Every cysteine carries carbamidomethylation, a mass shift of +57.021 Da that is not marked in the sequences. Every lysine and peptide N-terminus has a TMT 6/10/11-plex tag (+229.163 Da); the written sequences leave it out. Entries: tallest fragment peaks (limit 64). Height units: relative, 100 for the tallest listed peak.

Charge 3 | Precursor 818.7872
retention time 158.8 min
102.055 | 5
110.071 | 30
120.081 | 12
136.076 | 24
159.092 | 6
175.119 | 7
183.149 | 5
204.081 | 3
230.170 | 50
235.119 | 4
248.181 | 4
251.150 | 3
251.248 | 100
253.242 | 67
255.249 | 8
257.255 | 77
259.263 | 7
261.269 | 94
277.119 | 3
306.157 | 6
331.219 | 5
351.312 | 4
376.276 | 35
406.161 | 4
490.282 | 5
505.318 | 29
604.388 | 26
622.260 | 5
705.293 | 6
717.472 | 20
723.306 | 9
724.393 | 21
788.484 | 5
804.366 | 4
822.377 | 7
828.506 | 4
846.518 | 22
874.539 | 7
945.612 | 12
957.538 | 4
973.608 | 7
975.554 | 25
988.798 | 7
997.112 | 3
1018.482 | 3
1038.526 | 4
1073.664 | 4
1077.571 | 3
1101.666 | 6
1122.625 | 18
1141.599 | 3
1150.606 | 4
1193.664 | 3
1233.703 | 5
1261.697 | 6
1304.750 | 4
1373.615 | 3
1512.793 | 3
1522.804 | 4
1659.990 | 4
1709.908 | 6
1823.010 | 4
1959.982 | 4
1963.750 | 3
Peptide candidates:
- TKEGVQCAFEELVEK (confidence 99%)
PTMs: only the fixed ones
Elemental formula: C100[13C]12H183N22[15N]3O33S
Mass error: -1.9 ppm
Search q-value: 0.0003
Neutral mass: 2453.340 Da
Order not shown by the fragments: K2-G4
Peak assignments:
102.055 | 5 (E immonium)
110.071 | 30 (?)
120.081 | 12 (F immonium)
136.076 | 24 (?)
159.092 | 6 (?)
175.119 | 7 (?)
183.149 | 5 (?)
204.081 | 3 (?)
230.170 | 50 (cleaved tag)
235.119 | 4 (?)
248.181 | 4 (?)
251.150 | 3 (?)
251.248 | 100 (?)
253.242 | 67 (?)
255.249 | 8 (?)
257.255 | 77 (?)
259.263 | 7 (?)
261.269 | 94 (?)
277.119 | 3 (?)
306.157 | 6 (?)
331.219 | 5 (b1)
351.312 | 4 (?)
376.276 | 35 (y1)
406.161 | 4 (internal FEE)
490.282 | 5 (?)
505.318 | 29 (y2)
604.388 | 26 (y3)
622.260 | 5 (?)
705.293 | 6 (?)
717.472 | 20 (y4)
723.306 | 9 (?)
724.393 | 21 (?)
788.484 | 5 (?)
804.366 | 4 (?)
822.377 | 7 (?)
828.506 | 4 (y5-H2O)
846.518 | 22 (y5)
874.539 | 7 (b4)
945.612 | 12 (a5)
957.538 | 4 (y6-H2O)
973.608 | 7 (b5)
975.554 | 25 (y6)
988.798 | 7 (?)
997.112 | 3 (?)
1018.482 | 3 (?)
1038.526 | 4 (?)
1073.664 | 4 (?)
1077.571 | 3 (?)
1101.666 | 6 (b6)
1122.625 | 18 (y7)
1141.599 | 3 (?)
1150.606 | 4 (?)
1193.664 | 3 (y8)
1233.703 | 5 (a7)
1261.697 | 6 (b7)
1304.750 | 4 (?)
1373.615 | 3 (?)
1512.793 | 3 (?)
1522.804 | 4 (?)
1659.990 | 4 (?)
1709.908 | 6 (?)
1823.010 | 4 (?)
1959.982 | 4 (?)
1963.750 | 3 (?)

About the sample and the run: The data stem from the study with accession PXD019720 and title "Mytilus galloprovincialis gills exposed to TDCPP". Sample from Mytilus galloprovincialis. Experimental condition: run type: fraction series; material: gills; mixed conditions: control, solvent control (acetone) and TDCPP 10 µg/L at 7 and 28 days; extract: high pH reversed-phase peptide fraction; fraction: fraction 5. Cleavage enzyme: trypsin. Measured on LTQ Orbitrap Elite.